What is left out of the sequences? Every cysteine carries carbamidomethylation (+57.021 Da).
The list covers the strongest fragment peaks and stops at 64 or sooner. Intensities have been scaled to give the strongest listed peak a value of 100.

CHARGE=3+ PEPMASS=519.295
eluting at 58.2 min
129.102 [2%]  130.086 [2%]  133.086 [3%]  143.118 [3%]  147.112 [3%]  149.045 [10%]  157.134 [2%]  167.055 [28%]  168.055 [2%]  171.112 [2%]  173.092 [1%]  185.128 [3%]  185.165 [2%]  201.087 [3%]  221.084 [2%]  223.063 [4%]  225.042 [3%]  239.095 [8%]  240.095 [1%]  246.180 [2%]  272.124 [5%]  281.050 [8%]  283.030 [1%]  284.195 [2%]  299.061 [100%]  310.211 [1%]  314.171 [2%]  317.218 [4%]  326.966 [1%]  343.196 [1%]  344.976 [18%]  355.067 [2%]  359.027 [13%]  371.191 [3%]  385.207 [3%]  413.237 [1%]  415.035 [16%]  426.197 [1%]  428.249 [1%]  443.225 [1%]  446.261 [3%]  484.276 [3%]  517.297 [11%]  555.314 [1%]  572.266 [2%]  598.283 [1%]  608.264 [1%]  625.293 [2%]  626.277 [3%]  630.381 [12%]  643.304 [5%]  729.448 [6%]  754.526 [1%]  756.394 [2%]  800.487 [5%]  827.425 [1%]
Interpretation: LGSNAEALAVIAEAVK (0.99)
Mods: none
Formula: C68H118N18O23
Theoretical neutral mass: 1554.8617 Da
Bond coverage: 12 of 15
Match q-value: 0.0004
Neutral mass: 1554.863 Da
Termini: one end was not made by the enzyme
Order not fixed by the main ion series: L1-G2, S3-A5
Assigned peaks: y1-H2O = 129.102 | y1-NH3 = 130.086 | a2 = 143.118 | y1 = 147.112 | b2 = 171.112 | y2 = 246.180 | internal AEA = 272.124 | internal LAV = 284.195 | internal EAL = 314.171 | y3 = 317.218 | internal AEAV = 371.191 | internal AEAL = 385.207 | internal VIAE = 413.237 | b5-NH3 = 426.197 | y4-H2O = 428.249 | b5 = 443.225 | y4 = 446.261 | y5 = 517.297 | b6 = 572.266 | b7-H2O = 625.293 | b7-NH3 = 626.277 | y6 = 630.381 | b7 = 643.304 | y7 = 729.448 | b8 = 756.394 | y8 = 800.487 | b9 = 827.425

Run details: The sample was digested using trypsin. The instrument was Q Exactive, and the fragmentation method was HCD.